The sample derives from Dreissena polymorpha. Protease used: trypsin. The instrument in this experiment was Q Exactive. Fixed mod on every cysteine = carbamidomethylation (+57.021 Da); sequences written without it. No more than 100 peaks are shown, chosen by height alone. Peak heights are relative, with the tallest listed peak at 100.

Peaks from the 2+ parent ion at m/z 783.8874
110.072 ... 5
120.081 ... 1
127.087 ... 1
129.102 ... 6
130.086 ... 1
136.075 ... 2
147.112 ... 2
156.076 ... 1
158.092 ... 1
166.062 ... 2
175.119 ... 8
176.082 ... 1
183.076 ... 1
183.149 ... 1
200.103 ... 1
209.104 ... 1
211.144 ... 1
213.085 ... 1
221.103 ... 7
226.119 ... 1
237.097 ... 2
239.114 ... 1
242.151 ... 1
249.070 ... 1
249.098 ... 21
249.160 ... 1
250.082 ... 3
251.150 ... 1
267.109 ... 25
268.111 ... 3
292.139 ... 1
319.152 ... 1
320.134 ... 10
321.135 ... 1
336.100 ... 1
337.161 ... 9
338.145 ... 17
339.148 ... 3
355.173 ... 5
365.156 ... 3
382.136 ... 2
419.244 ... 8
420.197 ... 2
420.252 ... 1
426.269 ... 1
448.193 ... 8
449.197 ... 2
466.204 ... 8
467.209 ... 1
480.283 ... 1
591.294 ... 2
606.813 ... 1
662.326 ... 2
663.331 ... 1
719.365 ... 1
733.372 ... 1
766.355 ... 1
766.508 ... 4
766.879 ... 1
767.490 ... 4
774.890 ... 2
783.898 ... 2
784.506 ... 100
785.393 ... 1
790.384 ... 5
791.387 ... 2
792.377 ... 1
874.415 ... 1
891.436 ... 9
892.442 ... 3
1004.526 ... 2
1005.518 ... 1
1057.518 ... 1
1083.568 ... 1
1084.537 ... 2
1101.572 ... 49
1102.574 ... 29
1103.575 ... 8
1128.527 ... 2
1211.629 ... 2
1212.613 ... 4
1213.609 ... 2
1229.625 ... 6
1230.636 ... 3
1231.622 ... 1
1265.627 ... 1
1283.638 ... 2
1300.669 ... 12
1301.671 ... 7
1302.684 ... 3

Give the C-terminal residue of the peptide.
Arginine, R.

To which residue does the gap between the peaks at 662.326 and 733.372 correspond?
They sit 71.046 apart, and that matches alanine (A) (residue mass 71.037).

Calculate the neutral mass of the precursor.
The neutral mass is 1565.760 Da, from (m/z − 1.00728) × 2.

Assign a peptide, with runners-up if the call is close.
- EHAQPITGAAGDMLR 99%

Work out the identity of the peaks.
mz,ion
1101.572,y11
1102.574,y11 isotope
267.109,b2
249.098,b2-H2O
338.145,b3
1300.669,y13
320.134,b3-H2O
337.161,int. HAQ
891.436,y9
448.193,b4-H2O
175.119,y1
419.244,y3
1103.575,y11 2nd isotope
466.204,b4
1301.671,y13 isotope
1229.625,y12
790.384,y8
110.072,imm(H)
1212.613,y12-NH3
1230.636,y12 isotope
892.442,y9 isotope
1302.684,y13 2nd isotope
268.111,b2 isotope
339.148,b3 isotope
1004.526,y10
1213.609,y12-NH3 isotope
791.387,y8 isotope
1084.537,y11-NH3
591.294,y5
774.890,prec-H2O 2+
662.326,y6
449.197,b4-H2O isotope
1283.638,y13-NH3
1211.629,y12-H2O
321.135,b3-H2O isotope
733.372,y7
719.365,y14 2+
239.114,a2
209.104,int. HA
183.149,int. PI-CO
467.209,b4 isotope
874.415,y9-NH3
1083.568,y11-H2O
663.331,y6 isotope
211.144,int. PI
606.813,y12-NH3 2+
200.103,int. AQ
226.119,int. QP
158.092,y1-NH3